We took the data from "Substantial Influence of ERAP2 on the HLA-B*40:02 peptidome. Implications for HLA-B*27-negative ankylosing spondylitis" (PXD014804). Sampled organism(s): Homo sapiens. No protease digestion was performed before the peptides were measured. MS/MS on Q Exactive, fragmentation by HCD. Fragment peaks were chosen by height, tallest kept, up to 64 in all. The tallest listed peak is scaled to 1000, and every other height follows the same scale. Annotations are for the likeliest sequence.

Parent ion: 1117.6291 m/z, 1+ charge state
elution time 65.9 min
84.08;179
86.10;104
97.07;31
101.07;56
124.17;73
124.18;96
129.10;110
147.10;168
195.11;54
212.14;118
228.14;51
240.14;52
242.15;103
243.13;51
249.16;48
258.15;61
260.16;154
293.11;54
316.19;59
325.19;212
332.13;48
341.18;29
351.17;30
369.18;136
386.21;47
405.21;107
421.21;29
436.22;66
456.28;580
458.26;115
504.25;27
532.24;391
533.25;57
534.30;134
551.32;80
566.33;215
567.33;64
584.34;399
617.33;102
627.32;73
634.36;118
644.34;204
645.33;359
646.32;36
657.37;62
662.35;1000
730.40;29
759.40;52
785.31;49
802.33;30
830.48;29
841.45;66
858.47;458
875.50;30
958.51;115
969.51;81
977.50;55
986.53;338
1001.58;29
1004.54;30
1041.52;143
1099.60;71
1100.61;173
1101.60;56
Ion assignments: 260.16 (y2), 456.28 (y4), 584.34 (y5), 258.15 (b2), 421.21 (b3), 534.30 (b4), 662.35 (b5), 759.40 (b6), 858.47 (b7), 986.53 (b8), 242.15 (y2-H2O), 644.34 (b5-H2O), 645.33 (b5-NH3), 841.45 (b7-NH3), 969.51 (b8-NH3), 634.36 (a5), 830.48 (a7), 1100.61 (parent-NH3), 228.14 (internal-VQ), 293.11 (internal-EY), 325.19 (internal-QPV), 405.21 (internal-YIQ), 84.08 (imm K-NH3), 86.10 (imm L/I), 101.07 (imm Q)
Possible peptides:
  KEYIQPVQL [99%]
Protein: Son of sevenless homolog 1 (SOS1, Q07889)
Location: 679-687
Species: Homo sapiens
Measured neutral mass: 1116.622 Da